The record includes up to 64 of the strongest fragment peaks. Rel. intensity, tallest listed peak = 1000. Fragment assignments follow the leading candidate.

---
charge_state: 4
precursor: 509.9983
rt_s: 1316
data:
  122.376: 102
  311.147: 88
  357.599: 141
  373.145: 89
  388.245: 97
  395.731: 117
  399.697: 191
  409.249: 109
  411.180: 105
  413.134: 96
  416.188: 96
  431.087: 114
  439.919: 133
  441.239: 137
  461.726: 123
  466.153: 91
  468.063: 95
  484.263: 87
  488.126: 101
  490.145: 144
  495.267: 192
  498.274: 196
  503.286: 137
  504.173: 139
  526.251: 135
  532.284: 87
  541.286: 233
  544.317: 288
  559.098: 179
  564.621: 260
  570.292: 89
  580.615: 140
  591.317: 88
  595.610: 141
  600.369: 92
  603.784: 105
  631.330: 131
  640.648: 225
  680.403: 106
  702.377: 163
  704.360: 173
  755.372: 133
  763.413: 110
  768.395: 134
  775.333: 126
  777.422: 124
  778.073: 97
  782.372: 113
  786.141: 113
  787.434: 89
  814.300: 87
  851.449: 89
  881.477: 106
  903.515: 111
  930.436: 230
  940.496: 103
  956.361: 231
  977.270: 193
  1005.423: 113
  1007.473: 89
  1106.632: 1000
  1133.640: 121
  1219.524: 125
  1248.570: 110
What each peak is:
311.147 → b3-H2O
388.245 → y4
441.239 → y8²⁺
504.173 → internal WDDS
570.292 → y15³⁺
591.317 → internal PKLHD
631.330 → y6
704.360 → y13²⁺
768.395 → y7
814.300 → b7-H2O
881.477 → y8
1106.632 → y10
Peptide candidates:
1) QAEWDDSVPKLHDQLAGK (fairly confident, 90%)
Mods: none; Chemical formula: C89H137N25O30; Precursor mass error: -15.8 ppm; Share of listed intensity explained: 24%; From protein: Phosphatidylethanolamine-binding protein 1 (Pebp1, P31044); Protein positions: 170-187; Taxon: Rattus norvegicus

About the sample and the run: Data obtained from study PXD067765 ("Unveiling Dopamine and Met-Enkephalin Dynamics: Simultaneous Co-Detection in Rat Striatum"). Sample source (organism): Rattus norvegicus. Released neuropeptides captured on C18 microbeads placed on striatal slices, eluted and analysed by nanoLC-nanoESI-TIMS-MS/MS on a Bruker timsTOF Pro 2. Conditions of this sample: material: striatal slice releasate; extract: C18 microbead capture. A protease was not used on the sample before the peptides were measured. Source instrument: timsTOF Pro 2.